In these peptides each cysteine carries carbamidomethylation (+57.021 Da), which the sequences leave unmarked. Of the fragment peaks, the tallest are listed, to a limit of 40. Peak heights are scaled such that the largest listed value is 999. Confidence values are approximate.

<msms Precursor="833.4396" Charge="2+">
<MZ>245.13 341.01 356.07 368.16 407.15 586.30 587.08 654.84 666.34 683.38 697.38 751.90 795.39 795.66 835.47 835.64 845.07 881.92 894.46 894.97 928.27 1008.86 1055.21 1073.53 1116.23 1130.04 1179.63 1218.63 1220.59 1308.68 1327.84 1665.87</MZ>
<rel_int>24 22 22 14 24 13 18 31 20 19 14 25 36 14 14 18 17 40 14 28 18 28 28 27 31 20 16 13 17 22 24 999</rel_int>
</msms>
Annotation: 666.34 = y(6), 795.39 = y(7) +E, 894.46 = y(8) +V, 1179.63 = y(10) +K(+86.04)A, 1308.68 = y(11) +E, 654.84 = y(11)^2, 245.13 = b(2) +FP, 1218.63 = b(10), 683.38 = b(5)-H2O, 1665.87 = precursor
Candidate peptides:
* FPLEK(+86.04)AVEAFETAK: 40%
* another sequence or form: 60%
Measured neutral mass: 1664.865 Da

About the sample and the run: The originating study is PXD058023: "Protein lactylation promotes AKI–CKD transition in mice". Sampled organism(s): Mus musculus. Sample details: material: kidney. enzyme=trypsin. Analysis was carried out on timsTOF Pro. Note that fragments of known charge are reported as if singly charged.